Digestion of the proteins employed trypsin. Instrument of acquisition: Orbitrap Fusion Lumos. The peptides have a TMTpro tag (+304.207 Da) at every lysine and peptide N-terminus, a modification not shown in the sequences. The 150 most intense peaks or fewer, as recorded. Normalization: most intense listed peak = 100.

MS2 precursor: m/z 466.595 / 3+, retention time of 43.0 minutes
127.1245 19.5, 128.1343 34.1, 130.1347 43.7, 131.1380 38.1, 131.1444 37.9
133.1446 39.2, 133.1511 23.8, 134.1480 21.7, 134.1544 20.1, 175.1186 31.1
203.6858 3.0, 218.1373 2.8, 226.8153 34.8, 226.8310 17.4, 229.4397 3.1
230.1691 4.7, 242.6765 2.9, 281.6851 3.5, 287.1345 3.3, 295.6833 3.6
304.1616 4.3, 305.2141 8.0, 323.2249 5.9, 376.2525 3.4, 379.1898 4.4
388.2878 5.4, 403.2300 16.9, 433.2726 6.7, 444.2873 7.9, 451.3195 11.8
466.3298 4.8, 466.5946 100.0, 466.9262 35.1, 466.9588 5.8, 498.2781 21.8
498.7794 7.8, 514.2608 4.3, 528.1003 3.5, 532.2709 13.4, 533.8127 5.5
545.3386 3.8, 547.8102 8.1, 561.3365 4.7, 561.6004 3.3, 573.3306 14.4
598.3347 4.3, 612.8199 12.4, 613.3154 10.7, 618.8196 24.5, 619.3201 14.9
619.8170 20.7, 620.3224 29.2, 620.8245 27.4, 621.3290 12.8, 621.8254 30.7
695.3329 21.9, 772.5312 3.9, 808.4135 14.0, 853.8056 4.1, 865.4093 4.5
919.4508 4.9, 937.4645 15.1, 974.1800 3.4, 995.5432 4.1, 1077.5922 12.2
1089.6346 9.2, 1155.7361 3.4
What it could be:
- RELYEVER | 99%
PTMs: only the fixed ones; Matched intensity: 63%; Order taken from the database: none
Ions assigned:
mz,ion
466.59,parent+++
130.13,tag reporter
133.14,tag reporter
131.14,tag reporter
131.14,tag reporter
466.93,parent+++ isotope
128.13,tag reporter
175.12,y1
133.15,tag reporter
695.33,y5
498.28,b5++
134.15,tag reporter
134.15,tag reporter
127.12,tag reporter
403.23,y3
937.46,y7
573.33,b2-NH3
808.41,y6
532.27,y4
1077.59,b6-NH3
547.81,b6++
305.21,whole tag
498.78,b5++ isotope
919.45,y7-H2O
304.16,y2
514.26,y4-H2O
995.54,b5
295.68,b2++
287.13,y2-NH3